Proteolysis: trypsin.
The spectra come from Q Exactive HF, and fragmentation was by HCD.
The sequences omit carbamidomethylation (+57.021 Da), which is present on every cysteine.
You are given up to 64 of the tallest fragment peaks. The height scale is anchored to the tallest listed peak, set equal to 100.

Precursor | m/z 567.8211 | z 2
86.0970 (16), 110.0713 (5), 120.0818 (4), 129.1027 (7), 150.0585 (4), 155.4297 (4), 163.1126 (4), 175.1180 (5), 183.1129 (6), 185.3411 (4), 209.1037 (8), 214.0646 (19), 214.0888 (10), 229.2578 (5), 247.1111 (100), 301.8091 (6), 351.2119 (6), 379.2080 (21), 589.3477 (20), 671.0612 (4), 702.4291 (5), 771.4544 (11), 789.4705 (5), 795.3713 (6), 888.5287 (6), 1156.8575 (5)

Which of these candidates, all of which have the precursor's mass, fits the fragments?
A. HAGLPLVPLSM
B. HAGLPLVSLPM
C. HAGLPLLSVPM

Answer C: HAGLPLLSVPM.

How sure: very strong, 99%
Assigned peaks:
  86.0970 L/I immonium
  110.0713 H immonium
  150.0585 y1
  209.1037 b2
  247.1111 y2
  351.2119 a4
  379.2080 b4
  589.3477 b6
  702.4291 b7
  771.4544 b8-H2O
  789.4705 b8
  888.5287 b9